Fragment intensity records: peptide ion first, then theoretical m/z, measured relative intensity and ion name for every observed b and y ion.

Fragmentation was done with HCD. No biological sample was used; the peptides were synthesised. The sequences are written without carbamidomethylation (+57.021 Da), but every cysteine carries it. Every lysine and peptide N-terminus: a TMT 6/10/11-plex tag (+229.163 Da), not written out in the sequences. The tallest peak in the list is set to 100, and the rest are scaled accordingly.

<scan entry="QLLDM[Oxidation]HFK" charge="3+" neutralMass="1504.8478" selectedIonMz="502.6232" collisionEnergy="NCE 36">
<peak_mz>120.081 330.705 358.229 376.276 404.223 471.313 492.263 523.344 574.820 584.397 660.403 699.424 846.459</peak_mz>
<i>2 28 21 51 7 29 1 100 1 14 14 85 10</i>
<label>"imm. F" "y3(2+)" "b1" "y1" "y4(2+)" "b2" "b6(2+)" "y2" "y7(2+)" "b3" "y3" "b4" "b5"</label>
</scan>

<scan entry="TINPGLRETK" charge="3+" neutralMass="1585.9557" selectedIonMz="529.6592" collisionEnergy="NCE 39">
<peak_mz>331.218 376.276 381.737 438.279 444.302 477.323 491.306 515.316 555.827 558.345 572.338 606.366 628.880 655.398 712.419 825.503 1029.625</peak_mz>
<i>29 33 3 5 29 43 19 56 10 100 15 55 26 2 41 8 3</i>
<label>"b1" "y1" "y4(2+)" "y5(2+)" "b2" "y2" "b7(2+)" "y7(2+)" "b8(2+)" "b3" "y8(2+)" "y3" "y9(2+)" "b4" "b5" "b6" "y7"</label>
</scan>

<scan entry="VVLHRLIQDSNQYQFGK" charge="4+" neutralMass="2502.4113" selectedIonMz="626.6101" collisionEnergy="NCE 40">
<peak_mz>316.550 329.239 339.729 376.276 396.931 417.779 428.307 433.297 435.273 464.284 474.321 502.298 530.863 541.391 544.984 580.366 594.893 652.406 695.922 708.424 752.943 816.973 871.488</peak_mz>
<i>3 20 3 33 6 18 15 100 11 3 14 6 20 10 3 84 22 63 17 23 54 27 4</i>
<label>"b6(3+)" "b1" "b4(2+)" "y1" "b8(3+)" "b5(2+)" "b2" "y2" "b9(3+)" "b10(3+)" "b6(2+)" "b11(3+)" "b7(2+)" "b3" "b12(3+)" "y3" "b8(2+)" "b9(2+)" "b10(2+)" "y4" "b11(2+)" "b12(2+)" "y5"</label>
</scan>

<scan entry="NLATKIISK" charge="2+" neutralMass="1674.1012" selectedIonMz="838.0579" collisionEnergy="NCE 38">
<peak_mz>344.213 376.276 457.297 463.308 493.824 523.871 528.334 550.366 574.394 576.392 606.908 609.913 629.382 650.424 666.455 689.476 986.640 1046.734 1099.724 1147.781 1212.808 1218.819 1299.840 1331.903</peak_mz>
<i>95 70 82 100 24 8 70 35 26 68 31 22 30 14 29 50 65 23 60 34 40 38 12 15</i>
<label>"b1" "y1" "b2" "y2" "b5(2+)" "y5(2+)" "b3" "b6(2+)" "y6(2+)" "y3" "b7(2+)" "y7(2+)" "b4" "b8(2+)" "y8(2+)" "y4" "b5" "y5" "b6" "y6" "b7" "y7" "b8" "y8"</label>
</scan>